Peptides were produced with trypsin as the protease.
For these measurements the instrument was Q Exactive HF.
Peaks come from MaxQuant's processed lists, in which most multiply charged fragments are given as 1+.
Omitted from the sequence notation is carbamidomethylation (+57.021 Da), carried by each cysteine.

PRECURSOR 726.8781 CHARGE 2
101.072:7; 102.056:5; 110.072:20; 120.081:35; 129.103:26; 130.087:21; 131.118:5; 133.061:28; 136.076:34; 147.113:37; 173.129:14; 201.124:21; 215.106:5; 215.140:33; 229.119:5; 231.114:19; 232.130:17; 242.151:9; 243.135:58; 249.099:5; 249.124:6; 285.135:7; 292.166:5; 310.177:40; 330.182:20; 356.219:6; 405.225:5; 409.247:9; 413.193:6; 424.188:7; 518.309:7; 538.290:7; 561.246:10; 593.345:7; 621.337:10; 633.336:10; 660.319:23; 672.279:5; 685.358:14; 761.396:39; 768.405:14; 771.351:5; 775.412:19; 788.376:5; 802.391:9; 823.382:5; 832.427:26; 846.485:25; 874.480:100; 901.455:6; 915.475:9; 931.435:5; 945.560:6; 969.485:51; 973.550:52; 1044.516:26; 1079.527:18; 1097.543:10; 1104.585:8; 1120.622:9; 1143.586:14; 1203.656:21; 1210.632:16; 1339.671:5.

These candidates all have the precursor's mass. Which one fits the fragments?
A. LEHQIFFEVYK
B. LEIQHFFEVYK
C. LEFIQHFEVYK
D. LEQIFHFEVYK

Best fit: B
Matched b and y fragment ions: 14 for A, 17 for B, 12 for C and 13 for D.

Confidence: very strong
Identified fragments:
101.07  immonium Q
102.06  immonium E
110.07  immonium H
120.08  immonium F
129.10  y1-H2O
130.09  y1-NH3
136.08  immonium Y
147.11  y1
201.12  int EV-CO
215.14  a2
229.12  int EV
242.15  int IQ
243.14  b2
285.14  int HF
292.17  y2-H2O
310.18  y2
356.22  b3
409.25  y3
413.19  int QHF
424.19  int FFE
538.29  y4
561.25  int HFFE
593.35  a5
621.34  b5
685.36  y5
768.41  b6
832.43  y6
915.48  b7
969.49  y7
1044.52  b8
1079.53  y8-H2O
1097.54  y8
1143.59  b9
1210.63  y9
1339.67  y10